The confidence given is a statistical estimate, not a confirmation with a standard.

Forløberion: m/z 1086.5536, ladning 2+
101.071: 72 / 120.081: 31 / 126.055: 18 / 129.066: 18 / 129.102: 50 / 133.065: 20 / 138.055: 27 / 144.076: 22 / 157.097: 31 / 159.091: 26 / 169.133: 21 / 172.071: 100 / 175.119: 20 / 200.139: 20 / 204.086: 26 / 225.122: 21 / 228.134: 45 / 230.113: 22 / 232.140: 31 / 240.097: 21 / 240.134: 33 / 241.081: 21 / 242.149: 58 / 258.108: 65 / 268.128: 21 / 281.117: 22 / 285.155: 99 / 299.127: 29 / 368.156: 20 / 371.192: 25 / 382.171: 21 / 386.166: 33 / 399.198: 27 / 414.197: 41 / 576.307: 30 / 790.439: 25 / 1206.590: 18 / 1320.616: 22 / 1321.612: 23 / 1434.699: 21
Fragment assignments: 101.071 (imm(Q)); 144.076 (a1); 159.091 (imm(W)); 172.071 (b1); 175.119 (y1); 232.140 (y2); 268.128 (b2-NH3); 285.155 (b2); 382.171 (b3-NH3); 399.198 (b3); 576.307 (y6); 790.439 (y8); 1320.616 (y12); 1321.612 (y12 iso1)
Leading candidate: [Carbamyl]-QLNLNLLDNWDTLGSTVGR, about even

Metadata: The sample is from Rattus norvegicus. Sample conditions: method: nanoLC-MS/MS, data-dependent acquisition, label-free. The sample was digested using trypsin.